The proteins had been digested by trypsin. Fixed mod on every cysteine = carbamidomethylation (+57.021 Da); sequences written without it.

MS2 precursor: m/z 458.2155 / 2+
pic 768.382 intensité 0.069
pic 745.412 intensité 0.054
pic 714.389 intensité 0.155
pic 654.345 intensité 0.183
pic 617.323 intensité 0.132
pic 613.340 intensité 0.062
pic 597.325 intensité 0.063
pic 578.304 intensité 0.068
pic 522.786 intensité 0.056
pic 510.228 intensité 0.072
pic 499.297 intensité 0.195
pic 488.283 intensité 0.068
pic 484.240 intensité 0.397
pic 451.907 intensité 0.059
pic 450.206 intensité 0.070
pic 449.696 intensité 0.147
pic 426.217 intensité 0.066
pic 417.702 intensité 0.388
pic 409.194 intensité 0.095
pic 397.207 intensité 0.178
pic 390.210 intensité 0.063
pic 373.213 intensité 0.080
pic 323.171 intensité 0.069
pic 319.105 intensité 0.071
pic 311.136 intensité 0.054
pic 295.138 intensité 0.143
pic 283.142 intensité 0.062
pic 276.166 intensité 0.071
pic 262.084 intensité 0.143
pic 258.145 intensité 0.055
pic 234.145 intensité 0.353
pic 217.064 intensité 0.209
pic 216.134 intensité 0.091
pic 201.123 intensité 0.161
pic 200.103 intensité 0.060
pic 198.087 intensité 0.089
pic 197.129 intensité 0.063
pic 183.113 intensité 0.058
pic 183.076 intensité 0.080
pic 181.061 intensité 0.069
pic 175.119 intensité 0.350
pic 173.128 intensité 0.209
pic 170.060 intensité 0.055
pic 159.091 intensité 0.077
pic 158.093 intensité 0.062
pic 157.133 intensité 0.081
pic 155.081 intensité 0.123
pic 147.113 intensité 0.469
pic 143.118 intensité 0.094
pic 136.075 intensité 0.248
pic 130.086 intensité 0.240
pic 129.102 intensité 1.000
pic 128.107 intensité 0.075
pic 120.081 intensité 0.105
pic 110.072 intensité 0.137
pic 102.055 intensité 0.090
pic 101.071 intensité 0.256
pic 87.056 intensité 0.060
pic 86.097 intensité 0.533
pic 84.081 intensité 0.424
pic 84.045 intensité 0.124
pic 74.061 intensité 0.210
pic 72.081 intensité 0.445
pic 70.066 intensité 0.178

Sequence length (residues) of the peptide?
8 residues long.

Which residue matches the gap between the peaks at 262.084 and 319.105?
The gap comes to 57.021. The residue that fits is glycine (G), residue mass 57.021.

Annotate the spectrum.
y1 +K 147.11
y2 +S 234.15
y3 +Y 397.21
y4 +S 484.24
y5 +L 597.33
y6 +G 654.35
y7 +N 768.38
b2 +M(+15.99)N 262.08
b3 +G 319.11
y1-H2O 129.10
y1-NH3 130.09
y2-H2O 216.13
b2-CH4SO 198.09
parent-CH4SO^2 426.22
parent-NH3^2 449.70
int. GLS 258.15
Imm-K-NH3 84.08
Imm-L/I 86.10
Imm-N 87.06
Imm-Y 136.08

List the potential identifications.
M(+15.99)NGLSYSK - 0.99

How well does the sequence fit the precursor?
Theory gives m/z 458.2157; the error is then -0.4 ppm.

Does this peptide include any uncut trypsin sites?
The peptide contains none.

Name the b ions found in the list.
b2 and b3.

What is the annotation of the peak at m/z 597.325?
m/z 597.325 is identified as y5, representing the last 5 residues (LSYSK), charge 1+.